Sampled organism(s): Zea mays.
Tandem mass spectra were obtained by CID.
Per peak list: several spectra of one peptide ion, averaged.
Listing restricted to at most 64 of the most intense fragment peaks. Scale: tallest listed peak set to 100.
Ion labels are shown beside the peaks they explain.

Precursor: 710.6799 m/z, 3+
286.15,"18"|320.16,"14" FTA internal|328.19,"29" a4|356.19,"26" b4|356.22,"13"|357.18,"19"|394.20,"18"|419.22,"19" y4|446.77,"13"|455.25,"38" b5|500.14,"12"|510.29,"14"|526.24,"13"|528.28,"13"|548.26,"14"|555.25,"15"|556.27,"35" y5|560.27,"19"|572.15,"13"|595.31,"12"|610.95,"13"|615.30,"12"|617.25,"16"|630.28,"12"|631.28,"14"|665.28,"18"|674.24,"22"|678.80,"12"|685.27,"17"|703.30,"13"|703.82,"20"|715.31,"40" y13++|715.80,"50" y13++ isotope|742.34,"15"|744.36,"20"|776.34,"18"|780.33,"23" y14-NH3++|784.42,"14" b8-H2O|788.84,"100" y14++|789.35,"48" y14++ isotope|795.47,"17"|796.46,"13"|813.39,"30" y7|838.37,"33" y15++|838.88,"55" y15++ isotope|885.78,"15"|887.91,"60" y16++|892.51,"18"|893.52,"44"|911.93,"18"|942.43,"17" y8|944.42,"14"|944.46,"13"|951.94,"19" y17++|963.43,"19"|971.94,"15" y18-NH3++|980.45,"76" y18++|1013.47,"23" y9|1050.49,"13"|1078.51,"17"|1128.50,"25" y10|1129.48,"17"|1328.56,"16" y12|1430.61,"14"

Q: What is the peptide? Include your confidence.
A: AVGQVVFTAEDAEAWHSQGK (almost certain, 99%)

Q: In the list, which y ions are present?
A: y4, y5, y7, y8, y9, y10, y12, y13, y14, y15, y16, y17 and y18.

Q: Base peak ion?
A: m/z 788.84 = y14++; the last 14 residues (FTAEDAEAWHSQGK), charge 2+.

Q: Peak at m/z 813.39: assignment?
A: The annotation at m/z 813.39 is y7, which stands for the last 7 residues (AWHSQGK), charge 1+.